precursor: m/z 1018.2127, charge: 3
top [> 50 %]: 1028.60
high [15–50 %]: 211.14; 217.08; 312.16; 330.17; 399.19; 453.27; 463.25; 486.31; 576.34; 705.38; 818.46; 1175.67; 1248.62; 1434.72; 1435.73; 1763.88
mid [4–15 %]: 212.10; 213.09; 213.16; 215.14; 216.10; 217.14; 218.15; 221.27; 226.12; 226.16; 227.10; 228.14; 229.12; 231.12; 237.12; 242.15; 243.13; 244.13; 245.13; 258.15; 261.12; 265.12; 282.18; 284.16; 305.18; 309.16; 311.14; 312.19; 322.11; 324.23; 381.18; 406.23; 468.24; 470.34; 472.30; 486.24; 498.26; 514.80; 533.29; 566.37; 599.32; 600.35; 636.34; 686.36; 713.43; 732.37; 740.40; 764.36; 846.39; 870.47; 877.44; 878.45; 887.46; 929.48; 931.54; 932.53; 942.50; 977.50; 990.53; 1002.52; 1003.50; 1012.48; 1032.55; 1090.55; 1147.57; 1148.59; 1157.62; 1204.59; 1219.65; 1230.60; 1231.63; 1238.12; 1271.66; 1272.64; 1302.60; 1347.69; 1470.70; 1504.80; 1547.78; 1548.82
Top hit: DTISVTGNVLRDYLTDLFPILEIGTSAK selected as M+1 (favoured) or DTISVTGNVLR[Deamidated]DYLTDLFPILEIGTSAK (outside chance) or DTISVTGN[Deamidated]VLRDYLTDLFPILEIGTSAK (outside chance)
Taxon: Nitrospira moscoviensis
Matched peaks for the leading candidate: 211.14 -> PI internal, 213.16 -> VL internal, 215.14 -> TI internal, 217.08 -> b2, 217.14 -> FP-CO internal, 218.15 -> y2, 229.12 -> DL internal, 243.13 -> LE internal, 245.13 -> FP internal, 258.15 -> VTG internal, 305.18 -> y3, 312.16 -> b3-H2O, 324.23 -> PIL internal, 330.17 -> b3, 399.19 -> b4-H2O, 406.23 -> y4, 453.27 -> PILE internal, 463.25 -> y5, 498.26 -> b5-H2O, 514.80 -> y10++, 576.34 -> y6, 636.34 -> b12++, 705.38 -> y7, 818.46 -> y8, 887.46 -> b9, 931.54 -> y9, 1028.60 -> y10, 1175.67 -> y11, 1271.66 -> b12, 1434.72 -> b13, 1435.73 -> b13 isotope, 1763.88 -> b16

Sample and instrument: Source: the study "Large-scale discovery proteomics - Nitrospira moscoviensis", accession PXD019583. Organism of origin: Nitrospira moscoviensis. The sample: strain: M-1; genome: NZ_CP011801.1; material: cells; medium: NOB mineral salts medium with nitrite; setting: membrane bioreactor, steady state; extract: membrane protein fraction (DDM solubilised). The protease here was trypsin. The experiment used Q Exactive as its mass spectrometer.